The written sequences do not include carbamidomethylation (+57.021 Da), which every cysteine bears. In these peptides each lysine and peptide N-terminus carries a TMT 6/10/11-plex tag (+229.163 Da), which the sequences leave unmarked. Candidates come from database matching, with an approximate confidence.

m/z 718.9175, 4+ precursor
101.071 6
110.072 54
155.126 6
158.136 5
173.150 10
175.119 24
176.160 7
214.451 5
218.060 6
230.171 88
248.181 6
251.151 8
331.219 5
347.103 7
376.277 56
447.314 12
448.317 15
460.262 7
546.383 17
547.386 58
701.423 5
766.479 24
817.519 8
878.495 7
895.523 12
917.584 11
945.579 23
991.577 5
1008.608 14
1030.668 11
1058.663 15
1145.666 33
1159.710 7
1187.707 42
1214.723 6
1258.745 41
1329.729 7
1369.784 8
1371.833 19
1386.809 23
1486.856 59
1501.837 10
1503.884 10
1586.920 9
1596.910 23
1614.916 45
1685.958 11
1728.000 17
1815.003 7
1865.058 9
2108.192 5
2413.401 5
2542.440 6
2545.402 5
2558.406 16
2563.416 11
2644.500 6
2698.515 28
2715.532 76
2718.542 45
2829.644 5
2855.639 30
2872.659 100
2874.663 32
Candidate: TEKQLEAIDQLHLEYAKR (prob. 0.99)
Elemental formula: C120[13C]12H217N30[15N]3O37
Intensity explained: 62%
Backbone bonds with an ion: 15 of 17
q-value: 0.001
Measured neutral mass: 2871.641 Da
Ions assigned: {"101.071": "imm. Q", "110.072": "imm. H", "175.119": "y1", "230.171": "cleaved tag", "251.151": "internal LH", "331.219": "b1", "460.262": "b2", "766.479": "y4", "817.519": "b3", "878.495": "y5-NH3", "895.523": "y5", "917.584": "a4", "945.579": "b4", "991.577": "y6-NH3", "1008.608": "y6", "1030.668": "a5", "1058.663": "b5", "1145.666": "y7", "1159.710": "a6", "1187.707": "b6", "1258.745": "b7", "1369.784": "y9-NH3", "1371.833": "b8", "1386.809": "y9", "1486.856": "b9", "1501.837": "y10", "1586.920": "a10", "1596.910": "b10-H2O", "1614.916": "b10", "1685.958": "y12", "1728.000": "b11", "1815.003": "y13", "1865.058": "b12", "2413.401": "y16", "2542.440": "y17", "2872.659": "parent"}

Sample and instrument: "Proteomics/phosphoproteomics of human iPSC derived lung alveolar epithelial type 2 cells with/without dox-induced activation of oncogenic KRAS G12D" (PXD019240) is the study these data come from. The sample is from Homo sapiens. The digesting enzyme was trypsin. Spectra were acquired on Q Exactive HF-X. Fragment m/z values are singly charged equivalents where a charge could be assigned, and as recorded otherwise.